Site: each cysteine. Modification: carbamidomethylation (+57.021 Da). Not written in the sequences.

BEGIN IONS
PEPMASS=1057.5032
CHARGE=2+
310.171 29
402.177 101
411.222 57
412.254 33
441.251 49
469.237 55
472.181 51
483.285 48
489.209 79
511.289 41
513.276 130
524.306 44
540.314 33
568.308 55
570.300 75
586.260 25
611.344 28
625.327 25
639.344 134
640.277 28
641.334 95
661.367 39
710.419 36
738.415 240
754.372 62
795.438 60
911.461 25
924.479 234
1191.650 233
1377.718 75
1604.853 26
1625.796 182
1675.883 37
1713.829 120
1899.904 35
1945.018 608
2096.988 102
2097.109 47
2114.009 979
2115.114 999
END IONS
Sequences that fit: {"TNWSPAGENVFSYHITYK": "90%"}
PTMs: none; Elemental formula: C98H136N24O29; Monoisotopic mass: 2112.9905 Da; Mass error: +0.6 ppm; From protein: Collagen alpha-1(XII) chain (COL12A1, Q99715); Protein positions: 650-667
Peaks accounted for: {"310.17": "y2", "411.22": "y3", "524.31": "y4", "661.37": "y5", "911.46": "y7", "1625.80": "y14", "402.18": "b3", "489.21": "b4", "586.26": "b5", "570.30": "y9-H2O^2", "472.18": "b4-NH3", "640.28": "b6-NH3"}

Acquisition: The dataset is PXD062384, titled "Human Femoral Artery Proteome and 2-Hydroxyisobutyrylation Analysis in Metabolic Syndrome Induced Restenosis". The analysed material came from Homo sapiens. Proteins were cut into peptides with trypsin. Instrument of acquisition: timsTOF Pro. Where isotope peaks gave a fragment's charge, it was converted to its singly charged m/z.